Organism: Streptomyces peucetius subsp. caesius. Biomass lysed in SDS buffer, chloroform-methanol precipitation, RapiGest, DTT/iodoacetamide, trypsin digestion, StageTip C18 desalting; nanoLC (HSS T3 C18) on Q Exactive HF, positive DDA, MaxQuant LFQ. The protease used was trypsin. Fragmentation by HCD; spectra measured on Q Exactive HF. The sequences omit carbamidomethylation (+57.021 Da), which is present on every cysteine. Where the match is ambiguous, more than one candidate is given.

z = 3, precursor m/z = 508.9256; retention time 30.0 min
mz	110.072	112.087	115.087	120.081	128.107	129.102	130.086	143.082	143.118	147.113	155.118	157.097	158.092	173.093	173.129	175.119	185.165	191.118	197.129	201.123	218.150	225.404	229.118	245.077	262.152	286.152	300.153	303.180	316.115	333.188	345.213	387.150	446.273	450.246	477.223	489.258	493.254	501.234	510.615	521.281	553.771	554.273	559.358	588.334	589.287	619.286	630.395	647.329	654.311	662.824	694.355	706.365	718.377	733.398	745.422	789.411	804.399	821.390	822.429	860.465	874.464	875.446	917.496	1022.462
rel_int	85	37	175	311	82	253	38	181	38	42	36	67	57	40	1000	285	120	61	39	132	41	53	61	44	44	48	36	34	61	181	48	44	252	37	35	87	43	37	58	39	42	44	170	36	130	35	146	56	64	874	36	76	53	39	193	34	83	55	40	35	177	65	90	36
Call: TVFAERDGQAFQR
Posterior probability: 0.99
Molecular formula: C66H101N21O21 | Share of listed intensity explained: 47% | Neutral mass: 1523.755 Da
Annotated peaks:
mz,ion
112.087,imm. R-NH3
120.081,imm. F
158.092,y1-NH3
173.129,a2
175.119,y1
201.123,b2
286.152,y2-NH3
303.180,y2
450.246,y3
521.281,y4
553.771,y9^2
554.273,y9^2 M+1
589.287,y10^2
654.311,y11-NH3^2
662.824,y11^2
706.365,y6
821.390,y7